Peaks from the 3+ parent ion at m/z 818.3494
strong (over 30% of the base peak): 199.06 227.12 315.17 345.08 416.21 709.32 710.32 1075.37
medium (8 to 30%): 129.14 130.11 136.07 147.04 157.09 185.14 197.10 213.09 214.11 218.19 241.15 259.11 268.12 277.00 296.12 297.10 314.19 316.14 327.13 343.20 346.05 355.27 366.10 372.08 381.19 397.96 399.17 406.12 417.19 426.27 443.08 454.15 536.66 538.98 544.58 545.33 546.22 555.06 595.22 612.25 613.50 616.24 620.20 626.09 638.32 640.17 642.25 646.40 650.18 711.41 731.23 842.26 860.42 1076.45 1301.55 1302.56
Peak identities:
147.04  y_1 +K
218.19  y_2 +A
315.17  y_3 +P
416.21  y_4 +T
545.33  y_5 +E
616.24  y_6 +A
731.23  y_7 +D
860.42  y_8 +E
1075.37  y_10 +SQ
1301.55  y_12 +PE
185.14  b_2 +AL
366.10  b_3 +T(ph)
399.17  y_4-NH3
268.12  b_3-H3PO4
638.32  b_7-H3PO4
157.09  a_2
1076.45  y_10 isotope
1302.56  y_12 isotope
Hits:
1. ALT(ph)PDSASSGANPESQEDAETPAK (80%)
2. ALTPDS(ph)ASSGANPESQEDAETPAK (5%)
The peaks do not settle the modification site.
From protein: Pleckstrin homology domain-containing family O member 2 (Plekho2, Q8K124)

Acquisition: The origin of the sample is Mus musculus. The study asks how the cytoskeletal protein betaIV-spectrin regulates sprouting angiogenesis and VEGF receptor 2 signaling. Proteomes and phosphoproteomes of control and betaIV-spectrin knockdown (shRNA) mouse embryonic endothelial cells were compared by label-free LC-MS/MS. Conditions of this sample: material: endothelial cells; extract: phosphopeptide enrichment, Fe-NTA. Tandem mass spectra were obtained on Orbitrap Fusion Lumos. Fragment masses are of low resolution, good to about 0.5 m/z.